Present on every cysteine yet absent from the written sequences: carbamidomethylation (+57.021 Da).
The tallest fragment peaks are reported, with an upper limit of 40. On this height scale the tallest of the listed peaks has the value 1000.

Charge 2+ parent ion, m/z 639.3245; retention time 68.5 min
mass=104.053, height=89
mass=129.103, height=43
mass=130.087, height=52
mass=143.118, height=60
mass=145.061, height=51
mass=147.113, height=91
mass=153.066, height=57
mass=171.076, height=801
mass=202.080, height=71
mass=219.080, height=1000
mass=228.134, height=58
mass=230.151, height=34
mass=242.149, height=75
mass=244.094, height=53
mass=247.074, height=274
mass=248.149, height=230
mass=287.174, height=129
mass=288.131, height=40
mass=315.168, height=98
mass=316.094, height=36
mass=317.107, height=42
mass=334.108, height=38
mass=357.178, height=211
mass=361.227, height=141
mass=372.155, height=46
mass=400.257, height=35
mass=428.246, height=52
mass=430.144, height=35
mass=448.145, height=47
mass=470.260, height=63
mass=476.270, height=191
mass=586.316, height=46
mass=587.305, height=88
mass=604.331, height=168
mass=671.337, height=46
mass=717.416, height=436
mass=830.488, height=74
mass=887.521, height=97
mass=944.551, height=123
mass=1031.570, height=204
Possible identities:
1) DMSGGILQDITK (99%)
Chemical formula: C53H92N14O20S
Precursor mass error: +0.9 ppm
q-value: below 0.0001
From protein: PTS system, mannose-specific IID component (SP_0282, A0A0H2UNG8)
Species: Streptococcus pneumoniae
Observed mass: 1276.634 Da
Order not fixed by the main ion series: D1-M2, D9-T11
Identified fragments: {"Imm-M": 104.05, "y1-H2O": 129.10, "y1-NH3": 130.09, "int SG": 145.06, "y1": 147.11, "int SGG": 202.08, "a2": 219.08, "int GGI": 228.13, "y2-H2O": 230.15, "int LQ": 242.15, "int QD": 244.09, "b2": 247.07, "int SGGI": 315.17, "b3-H2O": 316.09, "b3": 334.11, "int LQD": 357.18, "b5-H2O": 430.14, "b5": 448.15, "int ILQD": 470.26, "y4": 476.27, "y5-H2O": 586.32, "y5-NH3": 587.31, "y5": 604.33, "y6": 717.42, "y7": 830.49, "y8": 887.52, "y9": 944.55, "y10": 1031.57}

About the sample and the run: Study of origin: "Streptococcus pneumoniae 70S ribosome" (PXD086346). Material from Streptococcus pneumoniae TIGR4 was analysed. Sample conditions: strain: TIGR4; material: purified 70S ribosome; genotype: wild type; extract: in-gel trypsin digest, three gel slices. Proteolytic enzyme: trypsin. Data were collected on Q Exactive HF.